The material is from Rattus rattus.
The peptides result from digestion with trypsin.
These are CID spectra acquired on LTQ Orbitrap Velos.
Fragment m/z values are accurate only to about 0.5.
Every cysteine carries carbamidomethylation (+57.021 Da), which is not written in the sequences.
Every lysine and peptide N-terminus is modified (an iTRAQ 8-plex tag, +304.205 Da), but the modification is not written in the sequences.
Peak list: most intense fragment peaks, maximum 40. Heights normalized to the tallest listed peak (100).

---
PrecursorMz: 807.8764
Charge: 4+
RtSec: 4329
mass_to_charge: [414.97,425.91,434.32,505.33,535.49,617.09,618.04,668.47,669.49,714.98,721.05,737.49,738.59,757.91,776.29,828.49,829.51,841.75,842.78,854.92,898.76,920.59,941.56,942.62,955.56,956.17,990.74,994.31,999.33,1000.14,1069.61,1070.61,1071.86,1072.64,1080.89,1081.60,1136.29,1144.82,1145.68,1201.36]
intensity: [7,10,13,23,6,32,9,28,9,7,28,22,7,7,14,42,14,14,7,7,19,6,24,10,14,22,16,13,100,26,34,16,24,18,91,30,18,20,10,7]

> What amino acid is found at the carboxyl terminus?
Arginine [R].

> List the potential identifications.
EAYCLQYSNNLQEDIYSETSGHFR, confident, 99%

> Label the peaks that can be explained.
999.33  y17²⁺
1080.89  y18²⁺
828.49  b4
1069.61  b6
617.09  b7²⁺
721.05  y12²⁺ or y18³⁺
668.47  b3
941.56  b5
505.33  b2
1144.82  y19²⁺
898.76  y15²⁺
1070.61  b6 13C
955.56  y16²⁺
829.51  b4 13C
841.75  y14²⁺
434.32  b1
942.62  b5 13C
669.49  b3 13C
1201.36  y20²⁺
414.97  b4²⁺
535.49  b6²⁺
920.59  y8